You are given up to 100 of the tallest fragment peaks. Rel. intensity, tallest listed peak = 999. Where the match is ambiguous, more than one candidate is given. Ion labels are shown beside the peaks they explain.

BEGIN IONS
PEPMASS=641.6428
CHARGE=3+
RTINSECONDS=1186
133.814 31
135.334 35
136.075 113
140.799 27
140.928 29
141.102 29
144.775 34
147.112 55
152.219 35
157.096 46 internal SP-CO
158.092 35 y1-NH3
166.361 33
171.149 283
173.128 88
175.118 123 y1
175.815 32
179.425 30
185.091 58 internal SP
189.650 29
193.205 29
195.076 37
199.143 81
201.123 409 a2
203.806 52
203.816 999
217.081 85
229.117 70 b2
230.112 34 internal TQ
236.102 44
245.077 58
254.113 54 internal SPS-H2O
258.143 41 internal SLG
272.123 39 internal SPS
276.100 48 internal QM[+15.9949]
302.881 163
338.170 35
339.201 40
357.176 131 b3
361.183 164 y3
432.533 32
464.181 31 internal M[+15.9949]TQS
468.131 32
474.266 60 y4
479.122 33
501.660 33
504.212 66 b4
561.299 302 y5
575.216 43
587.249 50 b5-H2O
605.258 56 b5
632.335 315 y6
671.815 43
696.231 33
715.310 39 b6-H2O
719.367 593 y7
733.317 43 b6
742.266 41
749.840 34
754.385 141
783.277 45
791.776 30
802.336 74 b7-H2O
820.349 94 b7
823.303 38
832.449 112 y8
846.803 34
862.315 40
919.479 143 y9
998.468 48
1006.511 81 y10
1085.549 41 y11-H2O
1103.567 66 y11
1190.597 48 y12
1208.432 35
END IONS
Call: DIQM[+15.9949]TQSPSSLSASLGER
Confidence in the match: 0.99
Elemental formula: C77H131N23O32S | Theoretical neutral mass: 1921.9051 Da | Precursor mass error: +0.8 ppm | Backbone bonds with an ion: 15 of 17 | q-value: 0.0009 | Stretches of unproven order: D1-I2, G16-E17

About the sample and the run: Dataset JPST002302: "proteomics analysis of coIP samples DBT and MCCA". The sample material stems from Mus musculus. The sample: treatment: IgG control pull-down. The proteins underwent trypsin digestion. The measurements used Q Exactive as the mass spectrometer and HCD for fragmentation.